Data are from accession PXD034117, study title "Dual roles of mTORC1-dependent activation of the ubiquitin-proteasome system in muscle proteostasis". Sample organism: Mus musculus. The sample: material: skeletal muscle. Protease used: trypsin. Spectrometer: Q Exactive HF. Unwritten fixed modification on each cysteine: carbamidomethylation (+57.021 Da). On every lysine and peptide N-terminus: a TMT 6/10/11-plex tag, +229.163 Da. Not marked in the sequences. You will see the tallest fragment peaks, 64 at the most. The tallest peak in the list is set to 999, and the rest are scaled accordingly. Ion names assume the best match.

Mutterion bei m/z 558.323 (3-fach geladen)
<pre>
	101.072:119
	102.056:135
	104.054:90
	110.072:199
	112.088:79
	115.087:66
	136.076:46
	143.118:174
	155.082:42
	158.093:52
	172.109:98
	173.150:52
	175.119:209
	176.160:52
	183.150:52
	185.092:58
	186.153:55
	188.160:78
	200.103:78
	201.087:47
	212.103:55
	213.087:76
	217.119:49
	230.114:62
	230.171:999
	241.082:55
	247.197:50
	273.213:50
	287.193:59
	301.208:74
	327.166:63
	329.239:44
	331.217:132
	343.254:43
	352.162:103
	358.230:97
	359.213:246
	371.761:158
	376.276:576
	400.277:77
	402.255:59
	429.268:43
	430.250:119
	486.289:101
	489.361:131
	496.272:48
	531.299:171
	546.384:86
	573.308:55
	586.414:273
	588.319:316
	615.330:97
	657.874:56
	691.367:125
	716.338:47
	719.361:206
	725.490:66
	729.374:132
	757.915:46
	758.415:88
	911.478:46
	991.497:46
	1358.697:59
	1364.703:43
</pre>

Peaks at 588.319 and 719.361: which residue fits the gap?
Subtraction gives 131.042, which matches the residue mass of methionine (M) (131.040).

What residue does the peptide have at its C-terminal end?
That is lysine (K).

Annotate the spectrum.
102.056 [imm(E)] | 104.054 [imm(M)] | 112.088 [imm(R-NH3)] | 212.103 [ATG-H2O internal] | 230.114 [ATG internal] | 230.171 [tag ion] | 331.217 [a1] | 359.213 [b1] | 371.761 [y4^2] | 376.276 [y1] | 402.255 [a2] | 430.250 [b2] | 489.361 [y2] | 531.299 [b3] | 586.414 [y3] | 588.319 [b4] | 657.874 [y10^2] | 691.367 [a5] | 719.361 [b5] | 725.490 [y4-NH3]

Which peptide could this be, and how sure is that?
EATGMPDRPIK (prob. 0.99)

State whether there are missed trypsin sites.
Zero missed sites.

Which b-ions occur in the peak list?
b1, b2, b3, b4 and b5.

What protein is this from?
T-cell activation inhibitor, mitochondrial (TCAIM, Q66JZ4), residues 153 to 163.